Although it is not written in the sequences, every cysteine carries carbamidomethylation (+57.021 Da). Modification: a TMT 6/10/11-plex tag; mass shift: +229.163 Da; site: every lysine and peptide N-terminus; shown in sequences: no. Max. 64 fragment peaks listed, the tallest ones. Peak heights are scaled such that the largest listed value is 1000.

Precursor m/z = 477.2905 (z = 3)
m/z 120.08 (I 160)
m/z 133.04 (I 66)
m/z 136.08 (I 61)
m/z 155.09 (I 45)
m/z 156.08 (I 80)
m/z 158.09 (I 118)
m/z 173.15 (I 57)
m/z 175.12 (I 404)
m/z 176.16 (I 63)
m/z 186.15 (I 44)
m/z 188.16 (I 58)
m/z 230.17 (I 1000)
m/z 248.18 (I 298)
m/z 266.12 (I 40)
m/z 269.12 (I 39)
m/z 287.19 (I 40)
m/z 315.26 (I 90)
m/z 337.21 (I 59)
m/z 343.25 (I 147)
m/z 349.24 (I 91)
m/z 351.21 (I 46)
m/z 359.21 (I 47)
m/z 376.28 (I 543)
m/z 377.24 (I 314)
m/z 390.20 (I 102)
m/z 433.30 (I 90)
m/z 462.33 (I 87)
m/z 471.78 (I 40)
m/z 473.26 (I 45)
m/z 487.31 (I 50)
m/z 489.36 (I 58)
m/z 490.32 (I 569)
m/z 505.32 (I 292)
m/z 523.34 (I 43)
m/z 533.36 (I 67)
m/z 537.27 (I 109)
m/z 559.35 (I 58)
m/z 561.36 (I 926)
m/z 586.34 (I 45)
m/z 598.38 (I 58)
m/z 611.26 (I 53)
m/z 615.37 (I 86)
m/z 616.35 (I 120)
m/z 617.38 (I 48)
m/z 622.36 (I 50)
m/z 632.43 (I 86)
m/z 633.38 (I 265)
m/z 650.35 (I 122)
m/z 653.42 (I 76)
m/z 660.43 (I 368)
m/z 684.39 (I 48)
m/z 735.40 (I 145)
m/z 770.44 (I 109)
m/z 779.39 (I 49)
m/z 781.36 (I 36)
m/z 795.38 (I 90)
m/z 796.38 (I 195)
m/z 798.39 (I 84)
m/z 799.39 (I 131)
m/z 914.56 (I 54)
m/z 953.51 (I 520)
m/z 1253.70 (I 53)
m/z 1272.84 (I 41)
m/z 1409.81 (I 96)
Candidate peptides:
1) FIAVHQEK 0.99
Mods: only the fixed ones | Matched intensity: 55% | Backbone bonds with an ion: 7 of 7 | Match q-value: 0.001 | Precursor neutral mass: 1428.850 Da
Peak annotations:
m/z 120.08 (I 160) (imm(F))
m/z 133.04 (I 66) (n/a)
m/z 136.08 (I 61) (n/a)
m/z 155.09 (I 45) (n/a)
m/z 156.08 (I 80) (n/a)
m/z 158.09 (I 118) (n/a)
m/z 173.15 (I 57) (n/a)
m/z 175.12 (I 404) (n/a)
m/z 176.16 (I 63) (n/a)
m/z 186.15 (I 44) (n/a)
m/z 188.16 (I 58) (n/a)
m/z 230.17 (I 1000) (intact tag)
m/z 248.18 (I 298) (n/a)
m/z 266.12 (I 40) (int. HQ)
m/z 269.12 (I 39) (n/a)
m/z 287.19 (I 40) (n/a)
m/z 315.26 (I 90) (n/a)
m/z 337.21 (I 59) (n/a)
m/z 343.25 (I 147) (n/a)
m/z 349.24 (I 91) (a(1))
m/z 351.21 (I 46) (n/a)
m/z 359.21 (I 47) (n/a)
m/z 376.28 (I 543) (y(1))
m/z 377.24 (I 314) (b(1))
m/z 390.20 (I 102) (n/a)
m/z 433.30 (I 90) (n/a)
m/z 462.33 (I 87) (a(2))
m/z 471.78 (I 40) (n/a)
m/z 473.26 (I 45) (n/a)
m/z 487.31 (I 50) (y(2)-H2O)
m/z 489.36 (I 58) (n/a)
m/z 490.32 (I 569) (b(2))
m/z 505.32 (I 292) (y(2))
m/z 523.34 (I 43) (n/a)
m/z 533.36 (I 67) (a(3))
m/z 537.27 (I 109) (n/a)
m/z 559.35 (I 58) (n/a)
m/z 561.36 (I 926) (b(3))
m/z 586.34 (I 45) (n/a)
m/z 598.38 (I 58) (n/a)
m/z 611.26 (I 53) (n/a)
m/z 615.37 (I 86) (y(3)-H2O)
m/z 616.35 (I 120) (y(3)-NH3)
m/z 617.38 (I 48) (n/a)
m/z 622.36 (I 50) (n/a)
m/z 632.43 (I 86) (a(4))
m/z 633.38 (I 265) (y(3))
m/z 650.35 (I 122) (n/a)
m/z 653.42 (I 76) (n/a)
m/z 660.43 (I 368) (b(4))
m/z 684.39 (I 48) (n/a)
m/z 735.40 (I 145) (n/a)
m/z 770.44 (I 109) (y(4))
m/z 779.39 (I 49) (n/a)
m/z 781.36 (I 36) (n/a)
m/z 795.38 (I 90) (n/a)
m/z 796.38 (I 195) (n/a)
m/z 798.39 (I 84) (n/a)
m/z 799.39 (I 131) (n/a)
m/z 914.56 (I 54) (n/a)
m/z 953.51 (I 520) (n/a)
m/z 1253.70 (I 53) (n/a)
m/z 1272.84 (I 41) (n/a)
m/z 1409.81 (I 96) (n/a)

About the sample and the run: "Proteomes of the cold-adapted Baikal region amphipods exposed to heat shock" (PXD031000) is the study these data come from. Sample conditions: organism: Eulimnogammarus cyaneus; material: whole body; mixed conditions: heat shock (24.6 °C, 24 h), control 6 °C before and after exposition, pooled reference. Digestion enzyme: trypsin. Instrument = Q Exactive. Processing: isotope clusters collapsed and converted to charge 1; other peaks left as measured.